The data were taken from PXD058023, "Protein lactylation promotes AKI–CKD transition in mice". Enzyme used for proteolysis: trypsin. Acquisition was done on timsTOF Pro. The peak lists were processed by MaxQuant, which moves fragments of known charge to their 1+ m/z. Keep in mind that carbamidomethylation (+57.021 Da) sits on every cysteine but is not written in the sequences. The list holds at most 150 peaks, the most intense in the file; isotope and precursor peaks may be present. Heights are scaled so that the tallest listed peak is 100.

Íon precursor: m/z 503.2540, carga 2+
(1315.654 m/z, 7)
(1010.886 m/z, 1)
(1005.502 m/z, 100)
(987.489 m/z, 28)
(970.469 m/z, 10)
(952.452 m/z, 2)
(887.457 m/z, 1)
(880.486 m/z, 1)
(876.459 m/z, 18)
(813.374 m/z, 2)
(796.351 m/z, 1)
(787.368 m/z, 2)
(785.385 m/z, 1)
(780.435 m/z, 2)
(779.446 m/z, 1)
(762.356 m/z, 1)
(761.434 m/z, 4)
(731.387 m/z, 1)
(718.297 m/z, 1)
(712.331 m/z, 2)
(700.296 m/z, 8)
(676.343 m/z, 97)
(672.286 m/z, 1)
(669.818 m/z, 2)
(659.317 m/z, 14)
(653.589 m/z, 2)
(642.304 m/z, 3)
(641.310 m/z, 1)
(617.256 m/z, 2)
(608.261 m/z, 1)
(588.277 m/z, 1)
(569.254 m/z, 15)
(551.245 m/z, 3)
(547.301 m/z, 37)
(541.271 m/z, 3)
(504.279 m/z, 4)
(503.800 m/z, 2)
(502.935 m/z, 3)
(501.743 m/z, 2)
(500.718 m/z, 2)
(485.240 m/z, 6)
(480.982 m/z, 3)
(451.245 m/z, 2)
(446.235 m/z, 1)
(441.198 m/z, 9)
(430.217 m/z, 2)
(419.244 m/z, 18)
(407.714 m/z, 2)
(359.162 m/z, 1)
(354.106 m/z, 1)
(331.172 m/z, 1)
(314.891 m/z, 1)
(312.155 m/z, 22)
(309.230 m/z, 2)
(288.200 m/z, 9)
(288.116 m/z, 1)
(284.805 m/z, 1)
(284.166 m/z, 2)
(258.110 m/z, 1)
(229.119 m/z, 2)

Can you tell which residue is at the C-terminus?
R (arginine).

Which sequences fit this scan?
EDK[+86.0368]CVLR (prob. 90%)

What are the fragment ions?
prec	1005.502
y4	547.301
y6	876.459
y2	288.200
b3-H2O	441.198
b5-H2O	700.296
y5	761.434
b6-H2O	813.374
y6-NH3 2+	430.217
b5	718.297

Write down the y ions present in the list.
y2, y4, y5 and y6.

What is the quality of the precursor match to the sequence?
Calculated m/z: 503.2553; error: -2.6 ppm.

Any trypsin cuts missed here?
The peptide contains none.

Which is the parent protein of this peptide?
Zonadhesin (Zan, O88799), residues 4313 to 4319; number of other genes with the same peptide: 1.